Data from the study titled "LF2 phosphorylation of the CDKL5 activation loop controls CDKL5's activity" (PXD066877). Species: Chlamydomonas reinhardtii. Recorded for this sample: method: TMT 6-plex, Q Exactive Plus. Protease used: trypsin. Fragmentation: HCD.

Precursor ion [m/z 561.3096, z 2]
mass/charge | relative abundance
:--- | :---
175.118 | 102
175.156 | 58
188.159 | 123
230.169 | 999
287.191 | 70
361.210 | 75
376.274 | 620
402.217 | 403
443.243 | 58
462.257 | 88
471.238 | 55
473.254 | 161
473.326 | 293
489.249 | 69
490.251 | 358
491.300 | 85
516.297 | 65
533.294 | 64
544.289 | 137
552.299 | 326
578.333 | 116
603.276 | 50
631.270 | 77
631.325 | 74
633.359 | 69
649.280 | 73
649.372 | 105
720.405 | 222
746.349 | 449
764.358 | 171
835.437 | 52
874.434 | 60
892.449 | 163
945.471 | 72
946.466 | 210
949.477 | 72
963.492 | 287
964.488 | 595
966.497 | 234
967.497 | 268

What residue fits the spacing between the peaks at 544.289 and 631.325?
The separation is 87.036, consistent with serine (S) at residue mass 87.032.

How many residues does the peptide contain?
Residue count: 7.

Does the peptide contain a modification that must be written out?
Yes, namely a TMT 6/10/11-plex tag on the N-terminus and a TMT 6/10/11-plex tag on K7.

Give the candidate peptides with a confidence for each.
* [+229.1629]-GDAASDK[+229.1629] | 90%

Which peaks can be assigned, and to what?
intact tag 230.169
b1 287.191
y1 376.274
b2 402.217
b3 473.254
y2 491.300
a4 516.297
b4 544.289
y3 578.333
b5 631.325
y4 649.372
y5 720.405
b6 746.349
y6 835.437

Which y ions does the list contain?
y1, y2, y3, y4, y5 and y6.

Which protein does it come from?
EndoU domain-containing protein (CHLRE_14g631900v5, A8IUR4), residues 47 to 53.